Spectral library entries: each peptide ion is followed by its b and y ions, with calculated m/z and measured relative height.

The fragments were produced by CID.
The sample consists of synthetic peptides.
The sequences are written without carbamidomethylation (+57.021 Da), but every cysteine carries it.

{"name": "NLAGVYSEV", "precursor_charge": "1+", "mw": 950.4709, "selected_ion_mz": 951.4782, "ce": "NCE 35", "mz_array": [299.171, 334.161, 356.193, 455.261, 497.224, 596.293, 618.325, 653.314, 705.357, 724.351, 834.399, 837.435], "intensity_array": [24, 24, 73, 439, 244, 73, 487, 621, 256, 475, 999, 85], "label": ["b3", "y3", "b4", "b5", "y4", "y5", "b6", "y6", "b7", "y7", "b8", "y8"]}

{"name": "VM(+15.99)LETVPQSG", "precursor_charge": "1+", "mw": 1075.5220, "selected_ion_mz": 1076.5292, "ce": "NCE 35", "mz_array": [360.195, 388.183, 487.251, 489.238, 588.299, 590.285, 689.354, 830.425, 914.465, 1001.497], "intensity_array": [10, 190, 20, 50, 30, 70, 999, 20, 40, 100], "label": ["b3", "y4", "y5", "b4", "y6", "b5", "b6", "y8", "b8", "b9"]}

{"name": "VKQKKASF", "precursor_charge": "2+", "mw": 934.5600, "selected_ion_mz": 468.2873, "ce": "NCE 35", "mz_array": [166.086, 226.629, 228.171, 253.118, 324.155, 342.232, 354.706, 356.229, 385.748, 418.753, 452.250, 484.324, 580.345, 612.419, 683.456, 708.404, 770.488, 836.499], "intensity_array": [94, 12, 376, 153, 82, 94, 141, 247, 423, 999, 329, 35, 364, 71, 223, 905, 94, 59], "label": ["y1", "y4^2+", "b2", "y2", "y3", "b6^2+", "y6^2+", "b3", "b7^2+", "y7^2+", "y4", "b4", "y5", "b5", "b6", "y6", "b7", "y7"]}

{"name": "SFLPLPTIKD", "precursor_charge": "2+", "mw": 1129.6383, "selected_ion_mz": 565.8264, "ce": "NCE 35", "mz_array": [235.108, 262.140, 348.192, 392.234, 445.245, 448.776, 476.271, 499.308, 522.310, 573.324, 655.381, 686.408, 783.461, 869.513, 896.545], "intensity_array": [240, 90, 270, 90, 20, 390, 10, 30, 20, 100, 20, 20, 999, 170, 170], "label": ["b2", "y2", "b3", "y7^2+", "b4", "y8^2+", "y4", "b9^2+", "y9^2+", "y5", "b6", "y6", "y7", "b8", "y8"]}

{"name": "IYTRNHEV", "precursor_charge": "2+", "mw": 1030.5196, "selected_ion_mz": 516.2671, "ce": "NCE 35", "mz_array": [247.129, 249.619, 277.155, 378.202, 384.188, 393.206, 457.728, 459.725, 498.231, 534.303, 648.346, 654.332, 755.379, 785.405, 918.443], "intensity_array": [20, 10, 30, 50, 50, 100, 999, 110, 210, 10, 30, 20, 150, 150, 30], "label": ["y2", "y4^2+", "b2", "b3", "y3", "b6^2+", "b7^2+", "y7^2+", "y4", "b4", "b5", "y5", "y6", "b6", "y7"]}

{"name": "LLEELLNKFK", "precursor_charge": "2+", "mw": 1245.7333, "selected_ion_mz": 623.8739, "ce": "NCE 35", "mz_array": [227.175, 294.181, 356.218, 381.747, 422.276, 446.269, 485.261, 510.790, 536.319, 550.821, 567.332, 598.345, 649.403, 711.429, 762.487, 891.530, 953.567, 1020.572, 1100.635, 1133.656], "intensity_array": [220, 340, 120, 20, 20, 20, 220, 180, 999, 10, 330, 350, 819, 340, 390, 430, 360, 869, 190, 30], "label": ["b2", "y2", "b3", "y6^2+", "y3", "y7^2+", "b4", "y8^2+", "y4", "b9^2+", "y9^2+", "b5", "y5", "b6", "y6", "y7", "b8", "y8", "b9", "y9"]}

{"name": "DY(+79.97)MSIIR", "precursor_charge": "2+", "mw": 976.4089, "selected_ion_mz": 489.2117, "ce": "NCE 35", "mz_array": [175.119, 288.203, 310.183, 359.064, 401.287, 431.698, 577.136, 619.360, 690.220, 803.305], "intensity_array": [250, 579, 10, 999, 280, 10, 100, 989, 90, 120], "label": ["y1", "y2", "y5^2+", "b2", "y3", "y6^2+", "b4", "y5", "b5", "b6"]}

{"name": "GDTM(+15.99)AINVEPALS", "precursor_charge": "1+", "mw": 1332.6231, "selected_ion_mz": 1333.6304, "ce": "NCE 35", "mz_array": [387.224, 516.266, 605.260, 719.303, 729.378, 818.371, 842.462, 913.499, 947.414, 1044.467, 1060.534, 1115.504, 1161.582, 1228.588], "intensity_array": [20, 30, 50, 70, 80, 340, 30, 30, 729, 20, 20, 150, 20, 999], "label": ["y4", "y5", "b6", "b7", "y7", "b8", "y8", "y9", "b9", "b10", "y10", "b11", "y11", "b12"]}

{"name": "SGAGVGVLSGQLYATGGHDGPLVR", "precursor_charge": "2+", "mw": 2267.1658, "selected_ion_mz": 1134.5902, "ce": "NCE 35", "mz_array": [372.188, 429.209, 484.324, 528.278, 541.346, 641.362, 656.373, 728.394, 742.386, 770.897, 785.415, 793.432, 814.413, 850.453, 864.421, 870.955, 907.474, 913.474, 920.489, 949.000, 998.534, 1008.522, 1026.558, 1027.045, 1047.534, 1062.563, 1079.559, 1189.621, 1242.623, 1260.658, 1355.707, 1361.706, 1418.727, 1475.749, 1483.765, 1540.787, 1612.808, 1627.819, 1727.835, 1740.903, 1784.856, 1839.971, 1896.993, 1994.993, 1996.061], "intensity_array": [20, 10, 50, 50, 999, 60, 140, 20, 20, 20, 20, 130, 70, 170, 20, 140, 539, 70, 80, 350, 100, 749, 260, 170, 10, 170, 789, 90, 859, 70, 450, 60, 20, 20, 170, 500, 120, 619, 460, 340, 40, 20, 100, 20, 10], "label": ["b5", "b6", "y4", "b7", "y5", "b8", "y6", "b9", "y14^2+", "y15^2+", "b10", "y7", "y16^2+", "y8", "b19^2+", "y17^2+", "y9", "b11", "y18^2+", "y19^2+", "y20^2+", "y10", "b12", "y21^2+", "b23^2+", "y22^2+", "y11", "b13", "y12", "b14", "y13", "b15", "b16", "b17", "y14", "y15", "b18", "y16", "b19", "y17", "b20", "y18", "y19", "b22", "y20"]}

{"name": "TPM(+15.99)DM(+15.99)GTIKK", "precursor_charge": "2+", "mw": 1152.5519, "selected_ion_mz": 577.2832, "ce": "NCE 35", "mz_array": [199.108, 275.208, 346.143, 347.202, 388.292, 404.715, 461.170, 478.233, 489.340, 504.230, 526.759, 546.361, 608.205, 665.227, 693.396, 766.275, 808.423, 879.359, 955.459, 1007.454], "intensity_array": [50, 100, 10, 20, 10, 80, 809, 370, 120, 110, 949, 709, 40, 70, 999, 20, 180, 150, 50, 280], "label": ["b2", "y2", "b3", "y6^2+", "y3", "y7^2+", "b4", "y8^2+", "y4", "b9^2+", "y9^2+", "y5", "b5", "b6", "y6", "b7", "y7", "b8", "y8", "b9"]}

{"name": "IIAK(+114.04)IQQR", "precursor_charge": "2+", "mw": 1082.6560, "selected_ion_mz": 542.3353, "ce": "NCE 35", "mz_array": [175.119, 227.175, 270.679, 272.664, 298.213, 303.178, 327.221, 391.250, 393.733, 429.251, 431.236, 455.279, 485.793, 653.434, 781.493, 786.458, 857.495, 909.552, 970.579], "intensity_array": [130, 200, 60, 20, 80, 200, 10, 30, 90, 999, 470, 220, 639, 160, 130, 200, 609, 160, 20], "label": ["y1", "b2", "b4^2+", "y4^2+", "b3", "y2", "b5^2+", "b6^2+", "y5^2+", "y6^2+", "y3", "b7^2+", "y7^2+", "b5", "b6", "y5", "y6", "b7", "y7"]}

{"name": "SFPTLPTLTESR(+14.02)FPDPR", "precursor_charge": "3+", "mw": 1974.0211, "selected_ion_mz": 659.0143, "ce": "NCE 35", "mz_array": [235.108, 272.172, 546.292, 715.375, 822.441, 852.436, 870.968], "intensity_array": [64, 226, 64, 258, 64, 161, 999], "label": ["b2", "y2", "b5", "y12^2+", "y14^2+", "b15^2+", "y15^2+"]}